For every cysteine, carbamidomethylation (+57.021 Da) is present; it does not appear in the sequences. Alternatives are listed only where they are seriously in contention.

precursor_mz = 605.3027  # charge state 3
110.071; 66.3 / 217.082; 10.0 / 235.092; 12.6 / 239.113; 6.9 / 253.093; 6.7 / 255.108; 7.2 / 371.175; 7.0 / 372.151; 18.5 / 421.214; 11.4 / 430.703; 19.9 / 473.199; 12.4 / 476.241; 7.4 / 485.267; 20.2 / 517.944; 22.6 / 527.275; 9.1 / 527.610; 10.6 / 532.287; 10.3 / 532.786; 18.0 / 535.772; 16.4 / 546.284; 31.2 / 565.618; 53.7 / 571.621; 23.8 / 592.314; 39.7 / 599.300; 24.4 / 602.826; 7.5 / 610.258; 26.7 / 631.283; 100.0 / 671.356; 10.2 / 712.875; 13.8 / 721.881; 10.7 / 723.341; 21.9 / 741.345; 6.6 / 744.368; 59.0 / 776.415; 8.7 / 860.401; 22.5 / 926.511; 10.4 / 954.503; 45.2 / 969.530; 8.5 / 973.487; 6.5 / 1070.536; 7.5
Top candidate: DRFPDLPLHIHTHDT, probability 99%
Molecular formula: C81H120N24O24
Theoretical neutral mass: 1812.8907 Da
Matched intensity: 75%
Protein: Pyruvate carboxylase, mitochondrial (PC, P11498)
Species: Homo sapiens
Peak identities: {"immonium H": 110.07, "y2-H2O": 217.08, "y2": 235.09, "internal HT": 239.11, "internal HD": 253.09, "b2-NH3": 255.11, "y3": 372.15, "b7²⁺": 421.21, "y7²⁺": 430.70, "y4": 473.20, "y9²⁺": 535.77, "b9²⁺": 546.28, "y10²⁺": 592.31, "prec-H2O³⁺": 599.30, "b10²⁺": 602.83, "y5": 610.26, "b5": 631.28, "b11²⁺": 671.36, "b12-H2O²⁺": 712.88, "b12²⁺": 721.88, "y6": 723.34, "b6": 744.37, "y7": 860.40, "a8": 926.51, "b8": 954.50, "y8": 973.49, "y9": 1070.54}

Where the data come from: The sample material stems from Homo sapiens. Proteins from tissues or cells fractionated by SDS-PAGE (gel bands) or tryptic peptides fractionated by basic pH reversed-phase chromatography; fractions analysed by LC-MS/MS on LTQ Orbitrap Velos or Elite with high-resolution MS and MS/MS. Recorded for this sample: clinical group: histologically normal; time: adult; material: liver; extract: basic reversed-phase peptide fractionation; method: basic reversed-phase fractionation, LTQ Orbitrap Velos; fraction: 22. Acquired with HCD fragmentation.